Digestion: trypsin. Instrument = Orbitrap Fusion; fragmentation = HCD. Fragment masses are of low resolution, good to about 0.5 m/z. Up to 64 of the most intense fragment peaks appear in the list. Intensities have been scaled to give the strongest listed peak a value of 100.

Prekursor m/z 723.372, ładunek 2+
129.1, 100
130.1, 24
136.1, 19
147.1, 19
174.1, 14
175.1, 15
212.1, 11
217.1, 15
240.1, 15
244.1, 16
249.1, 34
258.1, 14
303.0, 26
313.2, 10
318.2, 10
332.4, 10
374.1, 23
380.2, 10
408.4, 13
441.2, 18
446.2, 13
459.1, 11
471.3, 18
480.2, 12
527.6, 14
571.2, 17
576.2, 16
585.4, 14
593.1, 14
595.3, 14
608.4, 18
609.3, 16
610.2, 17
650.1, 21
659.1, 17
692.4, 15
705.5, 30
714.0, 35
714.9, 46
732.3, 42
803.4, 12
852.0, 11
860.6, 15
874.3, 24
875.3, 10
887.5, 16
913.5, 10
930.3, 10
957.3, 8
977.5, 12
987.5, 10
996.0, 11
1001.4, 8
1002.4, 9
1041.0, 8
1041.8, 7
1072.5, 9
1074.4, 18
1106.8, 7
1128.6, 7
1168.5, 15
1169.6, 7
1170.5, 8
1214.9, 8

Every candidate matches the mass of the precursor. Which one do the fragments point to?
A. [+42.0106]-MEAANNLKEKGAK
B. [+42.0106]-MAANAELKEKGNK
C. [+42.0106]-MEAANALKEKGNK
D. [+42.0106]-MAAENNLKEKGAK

Option C, [+42.0106]-MEAANALKEKGNK. Matches (b and y ions) = 8 for A, 8 for B, 13 for C and 5 for D.

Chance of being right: 0.99
What each peak is: [(129.1, "y_1-H2O"), (714.0, "p-H2O 2+"), (303.0, "b_2"), (374.1, "b_3"), (147.1, "y_1"), (887.5, "y_8"), (244.1, "y_2-NH3"), (1168.5, "b_11-NH3"), (174.1, "b_1"), (446.2, "y_4"), (318.2, "y_3"), (1072.5, "y_10"), (1001.4, "y_9"), (1128.6, "b_10"), (1169.6, "b_11-NH3 iso1")]